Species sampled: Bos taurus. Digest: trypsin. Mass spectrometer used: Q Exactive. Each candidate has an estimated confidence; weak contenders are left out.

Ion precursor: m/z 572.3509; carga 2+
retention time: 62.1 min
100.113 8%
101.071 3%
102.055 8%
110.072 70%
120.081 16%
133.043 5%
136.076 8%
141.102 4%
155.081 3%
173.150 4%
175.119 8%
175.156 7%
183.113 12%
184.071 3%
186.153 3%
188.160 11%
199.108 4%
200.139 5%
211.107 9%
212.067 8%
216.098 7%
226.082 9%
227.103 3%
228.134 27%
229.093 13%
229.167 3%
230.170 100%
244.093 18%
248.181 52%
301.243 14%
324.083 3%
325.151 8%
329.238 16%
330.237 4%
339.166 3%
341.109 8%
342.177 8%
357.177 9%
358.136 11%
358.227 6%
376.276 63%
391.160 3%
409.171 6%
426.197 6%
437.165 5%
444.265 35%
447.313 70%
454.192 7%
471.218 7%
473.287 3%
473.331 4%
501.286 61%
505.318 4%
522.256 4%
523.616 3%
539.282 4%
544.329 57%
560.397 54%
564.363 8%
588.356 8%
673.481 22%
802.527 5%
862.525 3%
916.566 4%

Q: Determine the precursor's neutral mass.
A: Using (m/z − 1.00728) × 2, the mass is 1142.687 Da.

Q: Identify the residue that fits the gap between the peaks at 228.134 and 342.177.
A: Gap: 114.043 | Match: asparagine (N) | Residue mass: 114.043

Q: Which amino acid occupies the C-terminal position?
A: Lysine, symbol K.

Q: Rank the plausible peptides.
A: LNNELLAK(+229.16), 0.99

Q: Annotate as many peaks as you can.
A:
102.06,imm E
200.14,a2
211.11,b2-NH3
228.13,b2
230.17,tag ion
325.15,b3-NH3
339.17,internal NEL-H2O
342.18,b3
357.18,internal NEL
358.14,internal NNE
376.28,y1
447.31,y2
454.19,b4-NH3
471.22,b4
560.40,y3
673.48,y4
802.53,y5
916.57,y6

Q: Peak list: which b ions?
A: b2, b3 and b4.

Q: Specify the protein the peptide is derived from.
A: Alpha-1-antiproteinase (SERPINA1, P34955), residues 289 to 296.

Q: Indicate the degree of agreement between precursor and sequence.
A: Using the theoretical m/z of 572.3504, one obtains an error of +0.9 ppm.

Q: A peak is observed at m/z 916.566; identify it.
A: m/z 916.566: y6, the last 6 residues (NELLAK), charge 1+.